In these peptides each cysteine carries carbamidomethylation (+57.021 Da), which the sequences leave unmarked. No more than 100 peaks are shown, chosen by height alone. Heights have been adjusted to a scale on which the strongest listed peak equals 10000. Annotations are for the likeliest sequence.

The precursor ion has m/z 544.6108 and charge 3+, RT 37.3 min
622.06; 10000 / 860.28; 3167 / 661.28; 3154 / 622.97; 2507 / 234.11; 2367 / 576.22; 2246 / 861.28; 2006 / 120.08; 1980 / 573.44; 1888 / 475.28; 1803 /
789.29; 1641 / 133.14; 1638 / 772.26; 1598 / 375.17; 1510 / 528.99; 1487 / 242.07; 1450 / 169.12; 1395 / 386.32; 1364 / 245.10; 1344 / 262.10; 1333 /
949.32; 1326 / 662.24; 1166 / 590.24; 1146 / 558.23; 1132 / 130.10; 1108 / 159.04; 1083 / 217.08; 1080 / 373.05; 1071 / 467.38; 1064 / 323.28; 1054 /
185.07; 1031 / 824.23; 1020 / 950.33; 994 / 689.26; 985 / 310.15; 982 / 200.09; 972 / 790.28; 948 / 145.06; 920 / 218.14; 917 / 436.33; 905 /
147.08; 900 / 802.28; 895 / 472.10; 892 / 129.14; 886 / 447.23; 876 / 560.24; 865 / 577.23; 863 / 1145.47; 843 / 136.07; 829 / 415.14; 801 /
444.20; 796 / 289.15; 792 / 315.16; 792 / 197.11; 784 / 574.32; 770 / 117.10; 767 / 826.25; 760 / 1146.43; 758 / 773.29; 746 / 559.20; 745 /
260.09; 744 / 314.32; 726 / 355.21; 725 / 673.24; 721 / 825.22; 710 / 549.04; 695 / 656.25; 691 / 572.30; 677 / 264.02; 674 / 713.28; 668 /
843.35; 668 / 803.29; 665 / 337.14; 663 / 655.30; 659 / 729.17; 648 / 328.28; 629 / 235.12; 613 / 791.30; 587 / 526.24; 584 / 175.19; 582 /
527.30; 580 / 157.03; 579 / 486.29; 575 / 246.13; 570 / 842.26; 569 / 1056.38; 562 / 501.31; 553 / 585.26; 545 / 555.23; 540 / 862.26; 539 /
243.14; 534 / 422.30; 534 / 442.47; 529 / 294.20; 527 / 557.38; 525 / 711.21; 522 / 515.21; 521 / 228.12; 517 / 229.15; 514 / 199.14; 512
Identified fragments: {"147.08": "y1", "218.14": "y2", "289.15": "y3", "145.06": "y3++", "475.28": "y4", "590.24": "y5", "661.28": "y6", "789.29": "y7", "860.28": "y8", "528.99": "y10++", "262.10": "b2", "375.17": "b3", "576.22": "b5", "673.24": "b6", "843.35": "b8", "486.29": "b9++", "200.09": "y2-H2O", "558.23": "b5-H2O", "655.30": "b6-H2O", "656.25": "b6-NH3", "234.11": "a2", "245.10": "b2-NH3 or b4++", "772.26": "b7 or y7-NH3", "120.08": "immonium F", "159.04": "immonium W", "577.23": "b5 13C", "662.24": "y6 13C", "790.28": "y7 13C", "861.28": "y8 13C"}
Proposed peptides:
1. NFINSPVAQADWAAK (almost certain)
Mods: none
Chemical formula: C74H110N20O22
Mass error: +0.1 ppm
Matched intensity: 37%
Bonds covered: 12 of 14
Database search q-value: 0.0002
Neutral mass: 1630.811 Da
Residues whose order the peaks leave open: N1-F2, N4-S5

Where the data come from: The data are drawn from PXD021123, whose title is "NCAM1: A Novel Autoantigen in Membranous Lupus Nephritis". Sample species: Homo sapiens. FFPE glomeruli laser-microdissected, or frozen biopsy lysate IgG captured on protein G beads; FASP, trypsin digestion, C18 desalting; nanoLC (CSH C18, 60 min) on Orbitrap Fusion Lumos, DDA with HCD and ion-trap MS/MS. Sample conditions: material: frozen kidney biopsy tissue; extract: IgG co-immunoprecipitation (protein G beads). The proteins had been digested by trypsin. Instrument used: Orbitrap Fusion Lumos. Fragment tolerance: 0.5 m/z.